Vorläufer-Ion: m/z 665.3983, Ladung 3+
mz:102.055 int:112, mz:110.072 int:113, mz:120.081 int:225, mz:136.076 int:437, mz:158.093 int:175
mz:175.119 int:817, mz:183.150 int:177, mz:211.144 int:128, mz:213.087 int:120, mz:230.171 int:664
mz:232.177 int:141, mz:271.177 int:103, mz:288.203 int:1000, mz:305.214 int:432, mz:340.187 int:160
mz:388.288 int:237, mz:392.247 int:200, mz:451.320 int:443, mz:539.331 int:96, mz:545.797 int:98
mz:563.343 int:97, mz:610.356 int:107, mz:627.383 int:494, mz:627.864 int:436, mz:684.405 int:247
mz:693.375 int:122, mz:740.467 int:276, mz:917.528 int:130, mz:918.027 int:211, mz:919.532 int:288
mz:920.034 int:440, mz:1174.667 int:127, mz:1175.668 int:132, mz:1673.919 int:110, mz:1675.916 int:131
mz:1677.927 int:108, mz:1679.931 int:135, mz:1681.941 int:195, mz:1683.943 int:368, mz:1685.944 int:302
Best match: [TMTpro]-STAEK[TMTpro]EIPIELR (very high)
PTMs: a TMTpro tag on the N-terminus and a TMTpro tag on K5; Elemental formula: C76[13C]14H154N18[15N]4O27; Error: +1.3 ppm; Matched intensity: 46%; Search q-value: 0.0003; Protein's organism: Arabidopsis thaliana; Residues the ladder does not order: T2-E4, P8-E10
Peak annotations: immonium E (102.055), y1-NH3 (158.093), y1 (175.119), y2-NH3 (271.177), y2 (288.203), tag ion (305.214), int EIP (340.187), b1 (392.247), b5++ (563.343), y5-NH3 (610.356), y5 (627.383), b6++ (627.864), b7++ (684.405), b4 (693.375), y6 (740.467)

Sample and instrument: The material is from Arabidopsis thaliana. Sample conditions: material: seedlings; medium: MS solid medium. Cleaved with trypsin. The fragmentation method was HCD, and the measurements were made on Q Exactive HF.